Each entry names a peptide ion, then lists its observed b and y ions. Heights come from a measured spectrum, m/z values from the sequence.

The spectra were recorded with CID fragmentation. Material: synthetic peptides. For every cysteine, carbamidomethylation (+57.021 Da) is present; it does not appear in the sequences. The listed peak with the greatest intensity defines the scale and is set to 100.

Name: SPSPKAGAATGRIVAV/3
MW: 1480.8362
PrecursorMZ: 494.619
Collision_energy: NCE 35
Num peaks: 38
185.092 9 b2
189.123 18 y2
249.140 1 b5^2+
272.124 2 b3
279.192 1 y5^2+
284.658 1 b6^2+
288.192 1 y3
307.703 1 y6^2+
313.169 1 b7^2+
348.687 3 b8^2+
358.227 11 y7^2+
369.177 1 b4
384.206 14 b9^2+
393.745 3 y8^2+
401.276 1 y4
434.730 16 b10^2+
463.241 1 b11^2+
497.272 1 b5
541.291 3 b12^2+
557.341 2 y12^2+
557.377 2 y5
568.309 1 b6
597.833 11 b13^2+
605.867 13 y13^2+
614.398 17 y6
625.330 1 b7
647.367 100 b14^2+
649.383 26 y14^2+
682.886 89 b15^2+
696.367 5 b8
715.446 12 y7
767.405 6 b9
786.483 1 y8
857.520 1 y9
868.452 1 b10
914.542 1 y10
925.474 1 b11
985.579 1 y11

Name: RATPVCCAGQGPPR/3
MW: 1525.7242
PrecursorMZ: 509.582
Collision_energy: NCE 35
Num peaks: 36
175.119 4 y1
185.116 4 y3^2+
213.627 2 y4^2+
228.146 1 b2
263.161 3 b5^2+
272.172 9 y2
277.656 3 y5^2+
306.167 5 y6^2+
329.193 13 b3
341.685 6 y7^2+
343.176 18 b6^2+
369.224 61 y3
421.701 12 y8^2+
423.191 15 b7^2+
426.246 75 y4
458.710 73 b8^2+
487.221 28 b9^2+
501.716 27 y9^2+
525.314 26 b5
551.250 82 y10^2+
554.305 13 y5
579.761 100 b11^2+
599.776 10 y11^2+
611.326 47 y6
628.287 8 b12^2+
650.300 2 y12^2+
676.814 13 b13^2+
682.363 18 y7
685.345 10 b6
842.394 13 y8
845.376 5 b7
916.413 7 b8
973.434 3 b9
1002.424 1 y9
1101.493 1 y10
1158.514 2 b11

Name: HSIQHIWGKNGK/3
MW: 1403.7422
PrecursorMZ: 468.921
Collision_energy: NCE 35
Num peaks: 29
147.113 1 y1
204.134 1 y2
225.098 8 b2
252.150 3 y5^2+
302.154 70 b5^2+
318.177 4 y3
338.182 4 b3
345.190 22 y6^2+
358.696 56 b6^2+
401.732 32 y7^2+
446.272 5 y4
451.735 24 b7^2+
466.241 1 b4
480.246 2 b8^2+
503.294 27 y5
534.291 4 y9^2+
544.293 6 b9^2+
590.833 11 y10^2+
601.315 4 b10^2+
603.300 100 b5
629.826 17 b11^2+
634.349 43 y11^2+
689.373 100 y6
716.384 9 b6
802.457 7 y7
902.463 1 b7
939.516 1 y8
959.485 1 b8
1087.580 1 b9

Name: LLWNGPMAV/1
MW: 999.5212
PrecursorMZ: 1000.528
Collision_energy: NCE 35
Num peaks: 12
320.164 1 y3
413.255 1 b3
417.217 26 y4
474.238 25 y5
527.298 11 b4
584.319 17 b5
588.281 58 y6
681.372 4 b6
774.360 100 y7
812.412 15 b7
883.449 95 b8
887.444 4 y8

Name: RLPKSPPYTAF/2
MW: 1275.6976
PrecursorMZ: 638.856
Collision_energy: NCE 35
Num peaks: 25
237.123 2 y2
270.192 7 b2
291.690 1 b5^2+
338.171 2 y3
340.216 1 b6^2+
367.245 1 b3
470.274 9 b8^2+
495.340 18 b4
501.234 1 y4
504.263 1 y9^2+
520.798 28 b9^2+
556.317 100 b10^2+
560.805 1 y10^2+
582.372 18 b5
598.287 5 y5
679.425 3 b6
695.340 37 y6
776.478 2 b7
782.372 6 y7
910.467 1 y8
939.541 13 b8
1007.520 4 y9
1040.589 2 b9
1111.626 2 b10
1120.604 1 y10

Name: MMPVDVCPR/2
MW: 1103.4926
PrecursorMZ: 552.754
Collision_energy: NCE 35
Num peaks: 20
175.119 1 y1
263.088 5 b2
266.139 1 y4^2+
272.172 1 y2
323.652 1 y5^2+
360.141 1 b3
373.187 1 y6^2+
421.713 100 y7^2+
432.202 2 y3
459.209 1 b4
487.233 1 y8^2+
531.271 2 y4
574.236 1 b5
646.298 3 y5
673.305 2 b6
745.366 1 y6
833.335 1 b7
842.419 25 y7
930.388 1 b8
973.459 1 y8

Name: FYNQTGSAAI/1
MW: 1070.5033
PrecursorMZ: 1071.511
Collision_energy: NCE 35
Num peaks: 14
311.139 1 b2
361.208 1 y4
418.230 1 y5
425.182 1 b3
519.277 7 y6
553.241 6 b4
647.336 6 y7
654.288 15 b5
711.310 5 b6
761.379 13 y8
798.342 12 b7
869.379 64 b8
924.442 5 y9
940.416 100 b9

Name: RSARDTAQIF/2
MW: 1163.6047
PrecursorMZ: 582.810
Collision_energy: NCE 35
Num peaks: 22
166.086 4 y1
244.140 4 b2
279.170 8 y2
293.656 54 b5^2+
315.178 7 b3
344.180 9 b6^2+
379.699 10 b7^2+
407.229 3 y3
425.725 2 y7^2+
443.728 99 b8^2+
461.243 2 y8^2+
471.279 9 b4
500.270 100 b9^2+
586.306 9 b5
687.353 1 b6
694.341 1 y6
758.390 3 b7
850.442 3 y7
886.449 4 b8
921.479 5 y8
999.533 11 b9
1008.511 13 y9

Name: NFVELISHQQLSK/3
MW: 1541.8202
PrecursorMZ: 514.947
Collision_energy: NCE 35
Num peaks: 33
147.113 1 y1
174.118 1 y3^2+
234.145 12 y2
238.147 1 y4^2+
262.119 8 b2
302.177 1 y5^2+
347.229 1 y3
361.187 4 b3
370.706 1 y6^2+
414.222 3 y7^2+
470.748 3 b8^2+
470.764 3 y8^2+
475.287 1 y4
490.230 1 b4
527.306 4 y9^2+
534.777 1 b9^2+
591.828 13 y10^2+
598.807 1 b10^2+
603.314 1 b5
603.346 1 y5
641.362 100 y11^2+
655.349 1 b11^2+
698.865 1 b12^2+
714.896 4 y12^2+
716.398 1 b6
740.405 1 y6
803.430 1 b7
827.437 1 y7
940.489 1 b8
940.521 1 y8
1053.605 1 y9
1196.606 1 b10
1281.716 1 y11

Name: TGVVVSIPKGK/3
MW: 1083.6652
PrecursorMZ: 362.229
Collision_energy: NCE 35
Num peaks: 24
147.113 1 y1
159.076 21 b2
204.134 1 y2
215.145 11 y4^2+
258.145 21 b3
271.687 4 y5^2+
315.203 5 y6^2+
332.229 1 y3
357.213 1 b4
364.737 2 y7^2+
414.271 100 y8^2+
429.282 45 y4
441.276 1 b9^2+
456.282 2 b5
463.805 85 y9^2+
469.787 1 b10^2+
492.316 80 y10^2+
542.366 4 y5
543.314 8 b6
629.398 23 y6
656.398 1 b7
728.466 9 y7
753.451 1 b8
827.535 1 y8

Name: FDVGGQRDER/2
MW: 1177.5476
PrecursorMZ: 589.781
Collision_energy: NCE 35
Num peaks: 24
175.119 5 y1
263.103 1 b2
304.162 83 y2
352.178 1 y5^2+
362.171 1 b3
380.688 1 y6^2+
380.690 1 b7^2+
409.199 1 y7^2+
419.188 1 y3
419.193 1 b4
458.733 89 y8^2+
476.214 1 b5
502.725 1 b9^2+
516.247 1 y9^2+
575.290 1 y4
604.273 1 b6
703.348 1 y5
760.370 1 y6
760.374 1 b7
817.391 1 y7
875.401 100 b8
916.460 1 y8
1004.443 5 b9
1031.486 1 y9

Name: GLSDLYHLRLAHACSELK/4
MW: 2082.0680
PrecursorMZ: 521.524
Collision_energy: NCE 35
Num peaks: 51
147.113 1 y1
171.113 16 b2
195.123 1 y3^2+
258.145 4 b3
260.197 36 y2
282.138 1 y7^3+
318.655 1 y5^2+
354.173 8 y6^2+
373.172 2 b4
389.239 1 y3
390.221 1 b10^3+
395.545 2 y10^3+
422.703 3 y7^2+
433.240 5 y11^3+
450.235 1 b8^2+
458.221 4 y8^2+
459.586 5 b12^3+
476.271 5 y4
478.926 41 y12^3+
486.256 5 b5
514.763 1 y9^2+
528.285 1 b9^2+
565.619 1 b15^3+
570.975 48 y14^3+
584.827 1 b10^2+
592.814 4 y10^2+
609.317 100 y15^3+
620.346 1 b11^2+
636.302 4 y5
646.328 2 b17^3+
649.319 3 b6
649.356 3 y11^2+
676.023 2 y17^3+
688.875 11 b12^2+
707.339 5 y6
717.885 3 y12^2+
724.394 1 b13^2+
786.378 2 b7
799.417 2 y13^2+
804.409 1 b14^2+
844.398 1 y7
847.925 1 b15^2+
855.959 1 y14^2+
899.462 1 b8
912.446 3 b16^2+
913.473 2 y15^2+
915.435 1 y8
968.989 1 b17^2+
1028.519 1 y9
1055.563 1 b9
1239.684 1 b11